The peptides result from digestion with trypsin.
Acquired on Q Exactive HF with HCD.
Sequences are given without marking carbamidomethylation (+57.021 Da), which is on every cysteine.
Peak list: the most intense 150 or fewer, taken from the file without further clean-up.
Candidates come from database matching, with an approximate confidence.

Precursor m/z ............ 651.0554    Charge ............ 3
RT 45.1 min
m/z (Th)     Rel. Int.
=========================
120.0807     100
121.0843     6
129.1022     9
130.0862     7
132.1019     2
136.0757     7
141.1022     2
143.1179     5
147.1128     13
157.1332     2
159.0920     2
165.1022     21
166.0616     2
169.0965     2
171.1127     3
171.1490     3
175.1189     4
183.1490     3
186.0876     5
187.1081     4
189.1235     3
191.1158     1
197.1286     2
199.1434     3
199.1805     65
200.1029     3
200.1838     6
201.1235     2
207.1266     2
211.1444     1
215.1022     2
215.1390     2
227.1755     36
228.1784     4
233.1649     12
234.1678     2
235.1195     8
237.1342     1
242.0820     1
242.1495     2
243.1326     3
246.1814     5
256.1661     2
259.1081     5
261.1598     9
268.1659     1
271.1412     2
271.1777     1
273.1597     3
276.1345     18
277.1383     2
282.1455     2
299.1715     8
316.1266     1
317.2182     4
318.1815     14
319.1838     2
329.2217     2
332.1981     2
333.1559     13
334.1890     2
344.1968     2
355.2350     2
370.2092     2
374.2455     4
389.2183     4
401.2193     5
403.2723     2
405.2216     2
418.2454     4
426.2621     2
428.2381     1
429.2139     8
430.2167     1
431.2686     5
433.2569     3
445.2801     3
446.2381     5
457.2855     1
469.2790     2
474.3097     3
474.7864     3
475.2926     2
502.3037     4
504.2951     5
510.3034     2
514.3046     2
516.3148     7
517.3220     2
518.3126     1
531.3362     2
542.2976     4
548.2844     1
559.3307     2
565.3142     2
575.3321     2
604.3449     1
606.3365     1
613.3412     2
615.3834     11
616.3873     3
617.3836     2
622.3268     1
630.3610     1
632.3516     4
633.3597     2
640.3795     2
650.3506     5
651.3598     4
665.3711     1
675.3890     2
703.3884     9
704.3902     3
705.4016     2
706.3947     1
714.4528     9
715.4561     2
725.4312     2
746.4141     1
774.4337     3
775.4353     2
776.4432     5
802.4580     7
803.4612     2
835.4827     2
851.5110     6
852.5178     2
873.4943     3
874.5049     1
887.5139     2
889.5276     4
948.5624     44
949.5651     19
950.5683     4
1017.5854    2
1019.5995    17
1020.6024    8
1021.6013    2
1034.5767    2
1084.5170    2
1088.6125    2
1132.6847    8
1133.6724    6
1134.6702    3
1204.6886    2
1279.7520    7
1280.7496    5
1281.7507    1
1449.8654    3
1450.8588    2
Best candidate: LLFQGLFLAPHVVAQAVK
ID confidence: 0.99
Next best: nothing close
Elemental formula: C95H151N23O21; Calculated mass: 1950.1455 Da; Precursor mass error: -0.6 ppm; Matched intensity: 75%; Bond coverage: 16 of 17; Observed mass: 1950.144 Da
Ion assignments: imm. F = 120.0807 | imm. F 13C = 121.0843 | y1-H2O = 129.1022 | y1-NH3 = 130.0862 | int AP-CO = 141.1022 | int GL-CO = 143.1179 | y1 = 147.1128 | int AP = 169.0965 | int GL = 171.1127 | int VV-CO = 171.1490 | int QG = 186.0876 | int VV = 199.1434 | a2 = 199.1805 | int AQ = 200.1029 | a2 13C = 200.1838 | b2 = 227.1755 | b2 13C = 228.1784 | int LF-CO = 233.1649 | int LF-CO 13C = 234.1678 | int PH = 235.1195 | int HV = 237.1342 | y2 = 246.1814 | int LF = 261.1598 | int AQA = 271.1412 | int FQ = 276.1345 | int FQ 13C = 277.1383 | int QGL = 299.1715 | y3 = 317.2182 | int GLF = 318.1815 | int GLF 13C = 319.1838 | int FLA = 332.1981 | int FQG = 333.1559 | int PHV = 334.1890 | int VAQA = 370.2092 | b3 = 374.2455 | int LFQ = 389.2183 | int APHV = 405.2216 | y8 2+ = 426.2621 | int GLFL = 431.2686 | int PHVV = 433.2569 | y4 = 445.2801 | int LFQG = 446.2381 | a4 = 474.3097 | y9 2+ = 474.7864 | y9 2+ 13C = 475.2926 | b4 = 502.3037 | int PHVVA = 504.2951 | y10 2+ = 510.3034 | y5 = 516.3148 | y5 13C = 517.3220 | b5-NH3 = 542.2976 | b5 = 559.3307 | y6 = 615.3834 | y6 13C = 616.3873 | int PHVVAQ = 632.3516 | int PHVVAQ 13C = 633.3597 | y12 2+ = 640.3795 | y7 = 714.4528 | y7 13C = 715.4561 | y14 2+ = 725.4312 | b7-NH3 = 802.4580 | b7-NH3 13C = 803.4612 | y8 = 851.5110 | y8 13C = 852.5178 | y9 = 948.5624 | y9 13C = 949.5651 | y9 13C2 = 950.5683 | y10 = 1019.5995 | y10 13C = 1020.6024 | y10 13C2 = 1021.6013 | y11 = 1132.6847 | y12 = 1279.7520 | y12 13C = 1280.7496 | y12 13C2 = 1281.7507 | y14 = 1449.8654 | y14 13C = 1450.8588